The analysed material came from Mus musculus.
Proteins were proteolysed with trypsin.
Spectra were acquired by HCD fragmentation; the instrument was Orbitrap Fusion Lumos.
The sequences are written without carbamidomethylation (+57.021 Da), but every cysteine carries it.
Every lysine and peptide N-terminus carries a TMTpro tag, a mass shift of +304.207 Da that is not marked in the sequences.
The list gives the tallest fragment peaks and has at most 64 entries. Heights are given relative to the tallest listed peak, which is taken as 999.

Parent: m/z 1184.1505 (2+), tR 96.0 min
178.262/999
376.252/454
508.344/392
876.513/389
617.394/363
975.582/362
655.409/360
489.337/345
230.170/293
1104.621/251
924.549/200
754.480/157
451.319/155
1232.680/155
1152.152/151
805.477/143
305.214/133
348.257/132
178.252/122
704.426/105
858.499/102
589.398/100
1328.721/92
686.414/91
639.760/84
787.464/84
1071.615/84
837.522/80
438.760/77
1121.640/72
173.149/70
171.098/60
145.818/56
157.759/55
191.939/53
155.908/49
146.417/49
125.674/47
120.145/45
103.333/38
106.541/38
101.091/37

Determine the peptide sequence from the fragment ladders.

The neutral mass of the precursor (m/z 1184.1505, 2+) is 2366.286 Da.

Stepping through the y ions from the C-terminus, beginning from water plus a proton (19.018):
y1 451.319: +432.301 = K(+304.21)
y2 508.344: +57.025 = G
y3 655.409: +147.065 = F
y4 754.480: +99.071 = V
From: last y ion; to: whole peptide (MH+); difference: 1612.81 = residues not identified by this step

Reading from the N-terminal end, the b series starts at a proton (1.007):
b1 376.252: +375.245 = A with the terminal +304.21
b2 489.337: +113.085 = L/I
b3 617.394: +128.057 = Q
b4 704.426: +87.032 = S
b5 805.477: +101.051 = T
b6 876.513: +71.036 = A
b7 975.582: +99.069 = V
b8 1104.621: +129.039 = E
b9 1232.680: +128.059 = Q

Given the precursor mass, the b ion at 1232.680 and the y ion at 754.480 break bonds that are 381.14 apart: residues not identified by this step

The steps fix ALQSTAVEQ[gap 381.14]VFGK, where a mass stands for residues that they leave open. Read L as L or I.

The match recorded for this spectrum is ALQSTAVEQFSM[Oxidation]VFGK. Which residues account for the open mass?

381.14 = FSM[Oxidation] (calculated 381.136)
Whole peptide: calculated 2366.280 Da, measured 2366.286.

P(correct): 99%
Peak annotations: 451.319 (y(1)), 508.344 (y(2)), 655.409 (y(3)), 754.480 (y(4)), 376.252 (b(1)), 489.337 (b(2)), 617.394 (b(3)), 704.426 (b(4)), 805.477 (b(5)), 876.513 (b(6)), 975.582 (b(7)), 1104.621 (b(8)), 1232.680 (b(9)), 837.522 (y(5)-CH4SO), 924.549 (y(6)-CH4SO), 1071.615 (y(7)-CH4SO), 1328.721 (y(9)-CH4SO), 686.414 (b(4)-H2O), 787.464 (b(5)-H2O), 858.499 (b(6)-H2O), 348.257 (a(1)), 589.398 (a(3)), 1152.152 (p-CH4SO++), 305.214 (cleaved tag)